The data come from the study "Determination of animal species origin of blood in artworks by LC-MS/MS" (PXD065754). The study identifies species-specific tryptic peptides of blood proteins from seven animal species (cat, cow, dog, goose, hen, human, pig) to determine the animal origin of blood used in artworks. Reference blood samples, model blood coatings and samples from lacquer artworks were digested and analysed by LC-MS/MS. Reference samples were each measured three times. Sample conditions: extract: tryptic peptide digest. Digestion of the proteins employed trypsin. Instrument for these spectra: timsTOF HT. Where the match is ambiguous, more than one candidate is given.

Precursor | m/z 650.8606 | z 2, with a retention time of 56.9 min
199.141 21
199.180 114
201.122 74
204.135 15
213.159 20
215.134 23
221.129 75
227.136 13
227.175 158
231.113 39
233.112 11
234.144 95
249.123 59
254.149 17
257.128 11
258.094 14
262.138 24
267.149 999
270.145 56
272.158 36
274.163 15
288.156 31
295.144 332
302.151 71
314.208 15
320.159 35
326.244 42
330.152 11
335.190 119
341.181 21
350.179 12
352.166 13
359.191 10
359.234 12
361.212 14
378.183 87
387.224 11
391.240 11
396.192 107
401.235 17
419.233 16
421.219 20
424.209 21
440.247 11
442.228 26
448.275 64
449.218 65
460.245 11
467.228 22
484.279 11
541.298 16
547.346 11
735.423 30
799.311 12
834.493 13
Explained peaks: 201.122 [internal TV]; 213.159 [internal VL]; 221.129 [internal FT-CO]; 231.113 [internal FT-H2O]; 234.144 [y2+]; 249.123 [internal FT]; 254.149 [internal TAV-H2O]; 267.149 [a2+]; 270.145 [internal VST-H2O]; 272.158 [internal TAV]; 288.156 [internal VST]; 295.144 [b2+]; 302.151 [internal FTA-H2O]; 314.208 [internal TVL]; 320.159 [internal FTA]; 335.190 [y3+]; 359.191 [internal TAVS]; 378.183 [b3-H2O+]; 387.224 [internal VSTV]; 396.192 [b3+]; 448.275 [y4+]; 449.218 [b4-H2O+]; 467.228 [b4+]; 547.346 [y5+]; 735.423 [y7+]; 834.493 [y8+]
First choice: FFTAVSTVLTSK
How sure: 0.99
Could also be: none close
Modifications: none | Chemical formula: C61H97N13O18 | Monoisotopic mass: 1299.7075 Da | Error: -0.6 ppm | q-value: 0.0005 | Measured neutral mass: 1299.707 Da | Stretches of unproven order: S6-T7, S11-K12